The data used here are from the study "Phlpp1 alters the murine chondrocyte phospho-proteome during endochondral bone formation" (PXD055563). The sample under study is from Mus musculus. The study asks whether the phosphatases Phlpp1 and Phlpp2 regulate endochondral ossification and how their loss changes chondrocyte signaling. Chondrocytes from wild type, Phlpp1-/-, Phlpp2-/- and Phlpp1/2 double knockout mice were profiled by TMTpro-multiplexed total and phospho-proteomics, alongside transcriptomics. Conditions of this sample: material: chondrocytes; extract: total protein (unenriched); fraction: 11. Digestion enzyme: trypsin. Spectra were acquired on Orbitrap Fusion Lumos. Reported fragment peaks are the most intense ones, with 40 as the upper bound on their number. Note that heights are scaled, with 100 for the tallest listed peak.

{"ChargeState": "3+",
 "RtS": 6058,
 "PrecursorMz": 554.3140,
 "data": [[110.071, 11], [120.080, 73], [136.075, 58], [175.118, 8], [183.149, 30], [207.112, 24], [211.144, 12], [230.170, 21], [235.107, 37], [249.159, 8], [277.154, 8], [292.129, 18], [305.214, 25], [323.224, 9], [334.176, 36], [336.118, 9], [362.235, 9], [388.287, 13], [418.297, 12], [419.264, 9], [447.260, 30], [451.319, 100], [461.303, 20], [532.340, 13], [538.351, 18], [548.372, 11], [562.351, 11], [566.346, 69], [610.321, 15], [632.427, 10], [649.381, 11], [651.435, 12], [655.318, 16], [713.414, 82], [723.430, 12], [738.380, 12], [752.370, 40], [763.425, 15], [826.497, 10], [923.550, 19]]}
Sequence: YAVLYQPLFDK(tmtpro)
ID confidence: confident, 99%
Calculated mass: 1659.9197 Da; Bonds covered: 9 of 10; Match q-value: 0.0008; Source protein: Nucleosome assembly protein 1-like 1 (Nap1l1, P28656)
Assignments: 451.319 y1; 566.346 y2; 713.414 y3; 826.497 y4; 923.550 y5; 235.107 b2; 334.176 b3; 447.260 b4; 610.321 b5; 738.380 b6; 207.112 a2; 419.264 a4; 183.149 internal-PL-CO; 211.144 internal-PL; 249.159 internal-LY-CO; 277.154 internal-LY; 292.129 internal-YQ; 120.080 imm(F); 136.075 imm(Y); 305.214 intact tag